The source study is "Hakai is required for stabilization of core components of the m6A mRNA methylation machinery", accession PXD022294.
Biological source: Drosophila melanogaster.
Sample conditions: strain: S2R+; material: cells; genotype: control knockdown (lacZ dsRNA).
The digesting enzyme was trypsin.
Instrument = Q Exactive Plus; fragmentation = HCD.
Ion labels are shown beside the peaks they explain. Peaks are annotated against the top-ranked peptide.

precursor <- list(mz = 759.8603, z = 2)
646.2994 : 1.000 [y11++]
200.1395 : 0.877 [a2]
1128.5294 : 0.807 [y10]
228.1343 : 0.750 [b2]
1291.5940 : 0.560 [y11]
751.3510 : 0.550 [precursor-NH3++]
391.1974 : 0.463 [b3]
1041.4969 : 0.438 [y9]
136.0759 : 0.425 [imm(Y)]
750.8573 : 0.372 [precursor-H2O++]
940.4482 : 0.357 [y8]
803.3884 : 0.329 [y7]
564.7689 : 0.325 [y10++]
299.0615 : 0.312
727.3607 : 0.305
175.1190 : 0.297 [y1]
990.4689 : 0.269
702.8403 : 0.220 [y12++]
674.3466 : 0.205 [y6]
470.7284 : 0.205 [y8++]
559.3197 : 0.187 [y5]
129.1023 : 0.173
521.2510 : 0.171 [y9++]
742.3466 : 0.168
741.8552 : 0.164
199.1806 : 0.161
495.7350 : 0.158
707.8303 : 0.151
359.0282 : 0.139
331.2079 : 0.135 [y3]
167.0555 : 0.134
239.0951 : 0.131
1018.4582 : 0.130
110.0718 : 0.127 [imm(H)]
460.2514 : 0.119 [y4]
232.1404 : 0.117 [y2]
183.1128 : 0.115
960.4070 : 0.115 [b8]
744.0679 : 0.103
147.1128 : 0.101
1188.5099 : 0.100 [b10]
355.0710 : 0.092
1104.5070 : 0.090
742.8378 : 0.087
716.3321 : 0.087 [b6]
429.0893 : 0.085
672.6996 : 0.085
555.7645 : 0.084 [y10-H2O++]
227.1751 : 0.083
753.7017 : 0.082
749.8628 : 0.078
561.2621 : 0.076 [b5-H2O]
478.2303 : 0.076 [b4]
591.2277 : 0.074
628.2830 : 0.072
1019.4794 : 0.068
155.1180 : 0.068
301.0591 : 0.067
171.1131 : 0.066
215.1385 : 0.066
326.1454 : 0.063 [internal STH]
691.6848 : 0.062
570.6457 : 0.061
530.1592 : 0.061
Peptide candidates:
- NLYSTHEDVEVGR (firm, 99%)
Formula: C64H99N19O24
Intensity explained: 70%
Cleavages seen: 12 of 12
Protein match: Hexosyltransferase (Chsy, Q7KUZ9)
Position in protein: 228-240
Observed mass: 1517.706 Da